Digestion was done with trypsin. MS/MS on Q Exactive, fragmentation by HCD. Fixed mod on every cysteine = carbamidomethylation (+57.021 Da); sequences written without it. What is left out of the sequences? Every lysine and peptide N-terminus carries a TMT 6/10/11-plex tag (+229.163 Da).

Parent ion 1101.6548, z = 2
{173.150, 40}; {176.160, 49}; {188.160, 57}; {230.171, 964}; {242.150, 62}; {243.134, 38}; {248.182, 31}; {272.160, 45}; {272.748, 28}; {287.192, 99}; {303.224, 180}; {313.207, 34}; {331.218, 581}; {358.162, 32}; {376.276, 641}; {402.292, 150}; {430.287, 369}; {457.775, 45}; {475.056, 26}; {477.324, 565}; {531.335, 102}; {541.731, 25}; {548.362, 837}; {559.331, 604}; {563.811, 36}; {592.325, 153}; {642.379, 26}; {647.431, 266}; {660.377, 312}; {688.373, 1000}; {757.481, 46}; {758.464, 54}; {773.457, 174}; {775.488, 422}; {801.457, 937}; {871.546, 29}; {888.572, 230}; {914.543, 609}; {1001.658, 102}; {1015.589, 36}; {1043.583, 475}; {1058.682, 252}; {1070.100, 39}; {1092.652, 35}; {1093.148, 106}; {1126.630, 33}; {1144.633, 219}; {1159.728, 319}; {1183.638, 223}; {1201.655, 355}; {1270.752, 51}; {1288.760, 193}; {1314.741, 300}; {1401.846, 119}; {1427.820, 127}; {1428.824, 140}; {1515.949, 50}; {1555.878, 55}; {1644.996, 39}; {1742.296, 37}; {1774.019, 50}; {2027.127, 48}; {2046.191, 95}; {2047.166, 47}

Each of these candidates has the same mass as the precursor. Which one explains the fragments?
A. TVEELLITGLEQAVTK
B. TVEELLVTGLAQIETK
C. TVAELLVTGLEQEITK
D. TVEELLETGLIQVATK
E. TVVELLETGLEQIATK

TVEELLETGLIQVATK, labeled D.

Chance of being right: 0.99
Peak identities: 688.373 (b4) | 230.171 (intact tag) | 801.457 (b5) | 548.362 (y3) | 376.276 (y1) | 914.543 (b6) | 559.331 (b3) | 331.218 (b1) | 477.324 (y2) | 1043.583 (b7) | 775.488 (y5) | 430.287 (b2) | 1201.655 (b9) | 1159.728 (y9) | 660.377 (a4) | 1314.741 (b10) | 647.431 (y4) | 1058.682 (y8) | 888.572 (y6) | 1183.638 (b9-H2O) | 1144.633 (b8) | 1288.760 (y10) | 303.224 (a1) | 773.457 (a5) | 402.292 (a2) | 1428.824 (b11 isotope) | 1427.820 (b11) | 1401.846 (y11) | 1093.148 (prec-NH3++) | 1001.658 (y7) | 531.335 (a3) | 242.150 (internal IQ) | 1555.878 (b12) | 758.464 (y5-NH3) | 1270.752 (y10-H2O) | 757.481 (y5-H2O) | 272.160 (internal TGL) | 243.134 (internal EL) | 1015.589 (a7) | 1092.652 (prec-H2O++) | 1126.630 (b8-H2O) | 358.162 (internal VEE) | 871.546 (y6-NH3)